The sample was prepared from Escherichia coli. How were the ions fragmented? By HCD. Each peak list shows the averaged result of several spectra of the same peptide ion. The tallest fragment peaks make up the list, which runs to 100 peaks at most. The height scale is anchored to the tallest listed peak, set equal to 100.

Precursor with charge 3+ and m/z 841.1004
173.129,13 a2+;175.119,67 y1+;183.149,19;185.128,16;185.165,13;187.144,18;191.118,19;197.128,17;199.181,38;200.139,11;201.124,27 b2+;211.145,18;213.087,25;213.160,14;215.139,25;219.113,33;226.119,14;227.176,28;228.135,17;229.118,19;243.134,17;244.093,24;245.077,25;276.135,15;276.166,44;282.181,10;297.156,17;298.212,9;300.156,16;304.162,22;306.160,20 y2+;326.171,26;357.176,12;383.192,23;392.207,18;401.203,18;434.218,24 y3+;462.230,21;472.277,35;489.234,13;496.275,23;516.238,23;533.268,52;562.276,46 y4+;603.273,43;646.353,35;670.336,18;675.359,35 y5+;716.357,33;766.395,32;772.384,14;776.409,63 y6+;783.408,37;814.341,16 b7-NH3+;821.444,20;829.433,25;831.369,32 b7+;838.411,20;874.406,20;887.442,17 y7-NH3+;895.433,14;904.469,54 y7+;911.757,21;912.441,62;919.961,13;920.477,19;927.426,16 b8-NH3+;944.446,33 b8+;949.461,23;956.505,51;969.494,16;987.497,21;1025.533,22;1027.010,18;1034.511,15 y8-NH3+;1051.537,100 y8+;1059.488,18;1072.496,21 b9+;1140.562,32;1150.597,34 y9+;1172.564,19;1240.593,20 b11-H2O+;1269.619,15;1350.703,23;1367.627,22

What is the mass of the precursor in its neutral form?
The neutral mass is 2520.279 Da, from (m/z − 1.00728) × 3.

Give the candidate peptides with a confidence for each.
{"LSDNSQWIQVSLVFQTLQQMR": "99%"}